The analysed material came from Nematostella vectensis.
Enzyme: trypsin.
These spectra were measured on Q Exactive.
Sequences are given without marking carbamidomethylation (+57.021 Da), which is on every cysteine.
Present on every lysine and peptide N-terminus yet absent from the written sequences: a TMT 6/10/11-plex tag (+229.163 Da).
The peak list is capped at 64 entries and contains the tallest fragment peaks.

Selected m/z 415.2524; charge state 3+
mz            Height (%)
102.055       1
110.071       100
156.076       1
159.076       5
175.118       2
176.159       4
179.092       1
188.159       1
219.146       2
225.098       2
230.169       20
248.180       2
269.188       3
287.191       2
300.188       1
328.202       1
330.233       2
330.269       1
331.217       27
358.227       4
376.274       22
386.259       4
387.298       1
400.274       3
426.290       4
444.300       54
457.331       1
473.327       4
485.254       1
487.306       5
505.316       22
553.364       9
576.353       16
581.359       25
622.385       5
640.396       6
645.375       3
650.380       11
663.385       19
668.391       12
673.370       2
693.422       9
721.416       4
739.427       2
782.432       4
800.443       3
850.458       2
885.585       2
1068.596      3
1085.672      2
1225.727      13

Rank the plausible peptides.
TIHSAEK
P(correct): 99%

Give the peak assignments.
102.055,imm. E
110.071,imm. H
159.076,internal SA
225.098,internal HS
230.169,whole tag
331.217,b1
376.274,y1
426.290,b2-H2O
444.300,b2
487.306,y2-H2O
505.316,y2
553.364,a3
576.353,y3
581.359,b3
640.396,a4
645.375,y4-H2O
650.380,b4-H2O
663.385,y4
668.391,b4
721.416,b5-H2O
739.427,b5
782.432,y5-H2O
800.443,y5
850.458,b6-H2O

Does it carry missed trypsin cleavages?
The peptide contains none.

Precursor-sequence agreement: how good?
From the calculated m/z, 415.2519, an error of +1.3 ppm follows.

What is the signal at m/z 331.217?
That's b1 at m/z 331.217, in other words the first residue (T), charge 1+.